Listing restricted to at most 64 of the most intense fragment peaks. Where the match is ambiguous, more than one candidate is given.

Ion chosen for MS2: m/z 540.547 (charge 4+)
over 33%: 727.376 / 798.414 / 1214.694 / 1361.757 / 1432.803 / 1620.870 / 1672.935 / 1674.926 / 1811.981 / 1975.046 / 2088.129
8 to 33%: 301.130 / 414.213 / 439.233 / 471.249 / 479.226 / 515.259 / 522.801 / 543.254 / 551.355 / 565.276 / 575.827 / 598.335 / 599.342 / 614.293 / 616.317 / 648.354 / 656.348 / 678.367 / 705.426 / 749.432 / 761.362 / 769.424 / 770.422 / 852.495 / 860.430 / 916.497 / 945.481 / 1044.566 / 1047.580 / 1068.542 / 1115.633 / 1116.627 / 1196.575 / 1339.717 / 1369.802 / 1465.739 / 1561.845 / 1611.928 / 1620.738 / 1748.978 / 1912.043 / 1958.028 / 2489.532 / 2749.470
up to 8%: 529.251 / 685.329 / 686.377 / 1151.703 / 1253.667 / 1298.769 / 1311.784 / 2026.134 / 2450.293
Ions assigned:
551.355: y4
769.424: y6
916.497: y7
522.801: y8 2+
1115.633: y9
1214.694: y10
1361.757: y11
1432.803: y12
1561.845: y13
1674.926: y14
1811.981: y15
1975.046: y16
2088.129: y17
598.335: b5
727.376: b6
798.414: b7
945.481: b8
705.426: y6-CH4SO
852.495: y7-CH4SO
599.342: y10-NH3 2+
1958.028: y16-NH3
770.422: a7
301.130: internal YH
414.213: internal IYH
543.254: internal YHLE
Sequence: AIYHLEAFVAKFM(+15.99)ALYKK
Probability: 0.99
Competing matches: none found
Modifications: oxidation on M13; Theoretical neutral mass: 2158.1649 Da; Share of listed intensity explained: 61%; Cleavages seen: 13 of 17; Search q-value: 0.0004; Protein: Replication factor C subunit 3 (Rfc3, Q8R323); Position in protein: 328-345; Protein's organism: Mus musculus; Residues the ladder does not order: M13-A14, L15-K18

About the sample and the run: Sample origin: Mus musculus. Sample details: treatment: proximity-dependent biotinylation of Lima1 interactors; extract: anti-biotin antibody enrichment of biotinylated peptides. Enzyme: trypsin. Instrument used: timsTOF Pro. Note that fragments of known charge are reported as if singly charged.